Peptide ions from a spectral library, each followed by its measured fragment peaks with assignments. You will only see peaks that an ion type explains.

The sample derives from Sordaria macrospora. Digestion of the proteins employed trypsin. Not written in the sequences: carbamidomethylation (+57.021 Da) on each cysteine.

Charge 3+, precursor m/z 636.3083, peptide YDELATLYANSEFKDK
145.098	2	int. AT-CO
147.113	5	y1
173.092	5	int. AT
185.129	2	int. LA
187.144	12	int. TL-CO
197.129	3	int. TL-H2O
207.113	12	int. YA-CO
215.139	18	int. TL
217.082	4	int. SE
225.124	2	int. EL-H2O
235.108	3	int. YA
243.134	7	int. EL
245.076	18	int. DE
251.103	36	a2
262.140	7	y2
268.165	16	int. LAT-H2O
276.171	4	int. FK
279.097	54	b2
286.175	7	int. LAT
358.160	15	int. DEL
390.235	8	y3
408.140	26	b3
429.195	2	int. DELA
521.227	3	b4
537.303	18	y4
666.347	6	y5
675.302	2	b6-H2O
693.849	5	y12²⁺
753.372	17	y6
788.378	3	b7-H2O
806.399	6	b7
867.425	23	y7
938.458	57	y8
1084.494	6	y9-NH3
1101.517	100	y9
1214.605	21	y10
How sure: confident

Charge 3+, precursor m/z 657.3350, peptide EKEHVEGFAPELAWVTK
147.112	4	y1
159.091	6	W immonium
169.097	2	int. AP
177.102	6	int. GF-CO
199.108	12	int. PE-CO
205.097	4	int. GF
227.102	15	int. PE
230.149	2	a2
248.160	12	y2
258.122	2	int. AW
340.188	9	int. PEL
347.229	6	y3
371.207	2	int. LAW
411.221	6	int. APEL
478.724	2	b8²⁺
506.236	3	b4-H2O
514.244	2	b9²⁺
533.305	7	y4
597.298	8	int. PELAW
604.347	17	y5
623.313	2	b5
696.368	9	int. PELAWV
717.429	27	y6
734.334	2	b6-H2O
752.351	2	b6
791.363	2	b7-H2O
809.395	2	b7
846.475	20	y7
938.430	11	b8-H2O
943.526	100	y8
956.436	10	b8
999.481	8	a9
1009.469	15	b9-H2O
1027.486	24	b9
How sure: fairly confident